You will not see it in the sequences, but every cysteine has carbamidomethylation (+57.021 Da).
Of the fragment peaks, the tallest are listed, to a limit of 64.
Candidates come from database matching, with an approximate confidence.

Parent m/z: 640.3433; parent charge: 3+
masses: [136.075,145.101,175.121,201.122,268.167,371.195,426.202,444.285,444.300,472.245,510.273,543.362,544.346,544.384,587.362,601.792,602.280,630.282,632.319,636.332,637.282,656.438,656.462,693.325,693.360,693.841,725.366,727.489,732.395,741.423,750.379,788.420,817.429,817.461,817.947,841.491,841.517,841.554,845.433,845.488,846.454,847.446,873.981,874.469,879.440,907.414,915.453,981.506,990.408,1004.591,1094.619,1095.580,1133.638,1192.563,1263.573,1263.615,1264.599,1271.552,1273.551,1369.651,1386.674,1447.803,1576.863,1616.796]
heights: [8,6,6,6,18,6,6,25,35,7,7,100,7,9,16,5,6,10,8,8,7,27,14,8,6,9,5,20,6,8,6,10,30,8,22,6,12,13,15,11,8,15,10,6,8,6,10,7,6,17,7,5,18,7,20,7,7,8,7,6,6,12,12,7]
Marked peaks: 175.121 is y1 +R, 444.300 is y4 +GLV, 543.362 is y5 +V, 656.438 is y6 +I, 727.489 is y7 +A, 841.517 is y8 +N, 1004.591 is y9 +Y, 1133.638 is y10 +E, 1447.803 is y13 +ADK, 1576.863 is y14 +E, 817.429 is y15^2+ +G, 873.981 is y16^2+ +L, 472.245 is b5, 915.453 is b9, 1192.563 is b11 +YN, 1263.573 is b12 +A, 1616.796 is y15-NH3, 268.167 is b3-H2O, 145.101 is a2, 371.195 is LGEA internal, 136.075 is imm Y
Top candidate: ATLGEADKEYNAIVGLVR
Chance of being right: 0.99
Next best: nothing close
Error: -4.1 ppm | Intensity explained: 51% | Bonds covered: 12 of 17 | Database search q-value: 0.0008 | Observed mass: 1918.008 Da | Residues whose order the peaks leave open: A1-T2, A6-K8, G15-V17

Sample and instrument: Conditions of this sample: organism: Vespa mandarinia; material: venom sac (female wasp); extract: acetone-precipitated protein, SDS-PAGE in-gel tryptic digest. The peptides come from proteins digested with trypsin. Instrument = TripleTOF 5600+.